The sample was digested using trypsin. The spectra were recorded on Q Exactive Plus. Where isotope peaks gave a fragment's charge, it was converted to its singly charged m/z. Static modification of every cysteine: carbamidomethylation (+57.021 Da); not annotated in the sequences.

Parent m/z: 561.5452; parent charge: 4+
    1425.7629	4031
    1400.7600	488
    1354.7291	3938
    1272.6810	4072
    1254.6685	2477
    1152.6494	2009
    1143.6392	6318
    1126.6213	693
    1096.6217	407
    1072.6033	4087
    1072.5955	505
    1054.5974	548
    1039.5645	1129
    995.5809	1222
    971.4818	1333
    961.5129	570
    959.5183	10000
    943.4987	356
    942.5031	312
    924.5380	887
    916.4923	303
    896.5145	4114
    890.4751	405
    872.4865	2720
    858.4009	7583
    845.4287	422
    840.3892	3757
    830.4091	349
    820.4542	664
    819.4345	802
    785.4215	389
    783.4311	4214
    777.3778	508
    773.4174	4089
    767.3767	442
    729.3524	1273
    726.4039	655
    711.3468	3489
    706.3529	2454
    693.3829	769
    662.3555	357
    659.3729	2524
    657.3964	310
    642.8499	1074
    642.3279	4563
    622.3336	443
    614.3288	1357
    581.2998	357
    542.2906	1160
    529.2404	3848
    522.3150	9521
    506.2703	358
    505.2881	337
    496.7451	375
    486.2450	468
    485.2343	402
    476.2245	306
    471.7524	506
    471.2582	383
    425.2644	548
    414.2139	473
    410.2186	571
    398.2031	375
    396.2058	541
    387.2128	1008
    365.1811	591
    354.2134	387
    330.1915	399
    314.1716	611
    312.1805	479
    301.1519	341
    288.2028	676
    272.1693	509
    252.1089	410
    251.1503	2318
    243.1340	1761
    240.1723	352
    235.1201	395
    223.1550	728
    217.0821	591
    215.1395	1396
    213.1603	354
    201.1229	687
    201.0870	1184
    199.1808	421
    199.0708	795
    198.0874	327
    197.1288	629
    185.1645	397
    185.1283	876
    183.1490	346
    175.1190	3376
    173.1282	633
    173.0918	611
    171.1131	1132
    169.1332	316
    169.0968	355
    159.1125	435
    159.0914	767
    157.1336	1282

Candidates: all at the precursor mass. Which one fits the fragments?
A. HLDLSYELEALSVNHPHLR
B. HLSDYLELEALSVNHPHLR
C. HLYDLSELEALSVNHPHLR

Option C.

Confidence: almost certain, 99%
Explained peaks: y1 (175.1190) | y2 (288.2028) | y3 (425.2644) | y4 (522.3150) | y5 (659.3729) | y5 2+ (330.1915) | y6 (773.4174) | y6 2+ (387.2128) | y7 (872.4865) | y8 (959.5183) | y9 (1072.6033) | y10 (1143.6392) | y11 (1272.6810) | y12 2+ (693.3829) | b2 (251.1503) | b3 (414.2139) | b4 (529.2404) | b5 (642.3279) | b6 (729.3524) | b6 2+ (365.1811) | b7 (858.4009) | b8 (971.4818) | b8 2+ (486.2450) | y4-NH3 (505.2881) | y8-H2O 2+ (471.2582) | y8-NH3 2+ (471.7524) | y9-H2O (1054.5974) | y10-NH3 (1126.6213) | y11-H2O (1254.6685) | b3-H2O (396.2058) | b6-H2O (711.3468) | b7-H2O (840.3892) | a2 (223.1550) | a5 (614.3288) | a7 (830.4091) | internal-AL-CO (157.1336) | internal-EA-CO (173.0918) | internal-LS-CO (173.1282) | internal-AL (185.1283) | internal-SE-H2O (199.0708) | internal-EA (201.0870) | internal-LS (201.1229) | internal-EL-CO (215.1395) | internal-SE (217.0821) | internal-HP (235.1201) | internal-EL (243.1340) | internal-NH (252.1089) | internal-SVN (301.1519) | internal-LEA (314.1716)